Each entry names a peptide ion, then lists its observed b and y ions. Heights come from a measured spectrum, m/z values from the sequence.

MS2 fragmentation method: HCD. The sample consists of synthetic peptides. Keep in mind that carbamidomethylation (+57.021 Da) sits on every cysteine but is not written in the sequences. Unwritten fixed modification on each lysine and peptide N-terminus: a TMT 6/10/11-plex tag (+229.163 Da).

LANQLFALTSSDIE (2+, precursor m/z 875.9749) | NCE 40
(148.0604,5) "y1"
(261.1445,8) "y2"
(343.2543,15) "b1"
(414.2914,15) "b2"
(528.3343,20) "b3"
(656.3929,100) "b4"
(769.4769,81) "b5"
(916.5453,42) "b6"
(987.5825,41) "b7"
(1100.6665,7) "b8"
(1201.7142,1) "b9"

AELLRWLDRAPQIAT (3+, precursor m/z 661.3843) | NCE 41
(120.0655,36) "y1"
(191.1026,21) "y2"
(301.2073,19) "b1"
(304.1867,1) "y3"
(406.7632,51) "b5++"
(430.2499,63) "b2"
(436.2352,2) "y8++"
(499.8029,8) "b6++"
(529.2980,8) "y5"
(543.3340,71) "b3"
(556.3449,19) "b7++"
(600.3351,3) "y6"
(613.8584,100) "b8++"
(656.4180,30) "b4"
(691.9089,9) "b9++"
(720.4095,3) "y12++"
(727.4275,2) "b10++"
(756.4363,46) "y7"
(775.9539,24) "b11++"
(776.9515,18) "y13++"
(839.9832,12) "b12++"
(841.4728,3) "y14++"
(871.4632,8) "y8"
(984.5472,8) "y9"
(1170.6266,16) "y10"
(1226.7095,4) "b8"

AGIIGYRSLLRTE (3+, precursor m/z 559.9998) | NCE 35
(148.0604,14) "y1"
(249.1081,24) "y2"
(301.2073,13) "b1"
(358.2288,20) "b2"
(405.2092,9) "y3"
(437.7589,6) "y7++"
(471.3128,100) "b3"
(480.7950,17) "b7++"
(518.2933,20) "y4"
(519.2905,7) "y8++"
(524.3110,8) "b8++"
(580.8531,25) "b9++"
(584.3969,25) "b4"
(604.3433,5) "y10++"
(631.3774,16) "y5"
(637.3951,23) "b10++"
(641.4184,42) "b5"
(689.3961,17) "y12++"
(718.4094,50) "y6"
(804.4817,9) "b6"

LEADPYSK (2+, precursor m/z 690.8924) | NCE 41
(343.2543,23) "b1"
(376.2757,17) "y1"
(463.3078,27) "y2"
(472.2969,38) "b2"
(543.3340,17) "b3"
(626.3711,11) "y3"
(658.3609,96) "b4"
(723.4238,100) "y4"
(755.4137,4) "b5"
(838.4508,5) "y5"
(909.4879,4) "y6"
(918.4770,4) "b6"
(1005.5090,1) "b7"
(1038.5305,3) "y7"

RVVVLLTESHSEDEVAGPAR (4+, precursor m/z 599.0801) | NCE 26
(172.1080,1) "y3++"
(175.1190,8) "y1"
(343.2088,6) "y3"
(398.7840,2) "b5++"
(400.2303,35) "y4"
(455.2802,25) "b10+++"
(471.2674,59) "y5"
(484.2908,32) "b11+++"
(505.8498,3) "b7++"
(515.7437,2) "y10++"
(527.3051,32) "b12+++"
(565.6473,64) "b13+++"
(570.3711,55) "b8++"
(584.2731,6) "y11++"
(608.6616,100) "b14+++"
(613.8871,38) "b9++"
(627.7891,35) "y12++"
(641.6843,48) "b15+++"
(665.3634,25) "b16+++"
(682.4166,12) "b10++"
(684.3705,7) "b17+++"
(699.3784,22) "y7"
(725.9326,2) "b11++"
(742.8342,4) "y14++"
(790.4539,2) "b12++"
(799.3763,2) "y15++"
(814.4053,25) "y8"
(847.9673,3) "b13++"
(855.9183,2) "y16++"
(912.4886,17) "b14++"
(943.4479,17) "y9"
(962.0229,4) "b15++"
(1030.4800,29) "y10"

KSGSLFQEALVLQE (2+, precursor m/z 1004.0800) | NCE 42
(148.0604,2) "y1"
(276.1190,3) "y2"
(389.2031,1) "y3"
(587.4281,11) "b1"
(603.8660,76) "b7++"
(668.3873,100) "b8++"
(674.4601,3) "b2"
(703.9058,38) "b9++"
(731.4816,3) "b3"
(760.4479,2) "b10++"
(818.5136,8) "b4"
(931.5977,8) "b5"
(1078.6661,9) "b6"
(1206.7247,4) "b7"
(1335.7672,5) "b8"
(1406.8044,2) "b9"

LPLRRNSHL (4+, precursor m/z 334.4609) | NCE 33
(132.1019,29) "y1"
(269.1608,5) "y2"
(289.2026,10) "b5+++"
(327.2169,10) "b6+++"
(331.5298,3) "y8+++"
(343.2543,100) "b1"
(355.2498,5) "b4++"
(356.2276,24) "b7+++"
(391.7226,3) "y6++"
(401.9139,10) "b8+++"
(433.3003,7) "b5++"
(440.3070,1) "b2"
(448.2647,2) "y7++"
(490.3218,6) "b6++"
(496.7910,18) "y8++"
(533.8378,46) "b7++"
(553.3911,6) "b3"

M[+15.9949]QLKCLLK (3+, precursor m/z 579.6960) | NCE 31
(376.2757,99) "y1"
(377.2056,23) "b1"
(488.3067,61) "b4++"
(489.3598,68) "y2"
(560.3698,56) "y5++"
(568.3220,49) "b5++"
(602.4438,33) "y3"
(616.9119,37) "y6++"
(624.8641,48) "b6++"
(680.9412,100) "y7++"
(762.4745,54) "y4"
(1361.8049,17) "b7"

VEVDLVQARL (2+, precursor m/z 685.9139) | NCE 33
(132.1019,1) "y1"
(288.2030,3) "y2"
(329.2386,33) "b1"
(359.2401,4) "y3"
(458.2812,27) "b2"
(487.2987,6) "y4"
(557.3496,10) "b3"
(586.3671,14) "y5"
(620.3666,34) "b9++"
(672.3766,100) "b4"
(699.4512,79) "y6"
(785.4606,30) "b5"
(814.4781,11) "y7"
(884.5291,25) "b6"
(913.5466,13) "y8"
(1012.5876,8) "b7"
(1042.5891,24) "y9"
(1083.6248,3) "b8"

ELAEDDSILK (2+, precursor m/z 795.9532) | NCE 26
(359.2128,61) "b1"
(376.2757,72) "y1"
(472.2969,47) "b2"
(489.3598,51) "y2"
(543.3340,35) "b3"
(602.4438,12) "y3"
(672.3766,31) "b4"
(689.4759,100) "y4"
(787.4035,86) "b5"
(804.5028,64) "y5"
(902.4305,99) "b6"
(919.5298,32) "y6"
(989.4625,22) "b7"
(1048.5724,30) "y7"
(1102.5465,34) "b8"
(1119.6095,43) "y8"
(1215.6306,45) "b9"
(1232.6936,47) "y9"

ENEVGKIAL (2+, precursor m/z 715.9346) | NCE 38
(359.2128,48) "b1"
(415.2891,6) "y6++"
(473.2557,29) "b2"
(558.3267,100) "b6++"
(602.2983,78) "b3"
(614.8687,88) "b7++"
(650.3873,81) "b8++"
(673.4810,15) "y4"
(701.3668,45) "b4"
(730.5024,56) "y5"
(758.3882,19) "b5"
(829.5709,30) "y6"
(1072.6564,41) "y8"

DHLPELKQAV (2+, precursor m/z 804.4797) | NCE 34
(345.1971,87) "b1"
(411.2214,1) "b5++"
(482.2561,100) "b2"
(507.3133,1) "y7++"
(595.3401,55) "b3"
(632.3848,5) "y9++"
(646.3923,12) "b7++"
(674.4398,13) "y4"
(692.3929,2) "b4"
(710.4216,12) "b8++"
(745.9402,7) "b9++"
(787.5239,11) "y5"
(821.4355,9) "b5"
(916.5665,4) "y6"
(934.5195,4) "b6"
(1013.6193,57) "y7"
(1126.7034,7) "y8"
(1263.7622,6) "y9"

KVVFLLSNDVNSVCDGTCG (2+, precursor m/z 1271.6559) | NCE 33
(236.0699,27) "y2"
(337.1176,9) "y3"
(394.1391,6) "y4"
(509.1660,6) "y5"
(587.4281,28) "b1"
(669.1967,41) "y6"
(686.4965,26) "b2"
(737.9553,100) "b9++"
(768.2651,6) "y7"
(785.5649,39) "b3"
(787.4895,47) "b10++"
(844.5110,49) "b11++"
(888.0270,38) "b12++"
(932.6334,39) "b4"
(937.5612,10) "b13++"
(969.3401,3) "y9"
(1045.7174,44) "b5"
(1075.0900,17) "b15++"
(1103.6007,7) "b16++"
(1154.1246,4) "b17++"
(1158.8015,42) "b6"
(1234.1399,3) "b18++"
(1245.8335,12) "b7"
(1359.8765,9) "b8"
(1474.9033,26) "b9"
(1573.9718,9) "b10"
(1688.0148,8) "b11"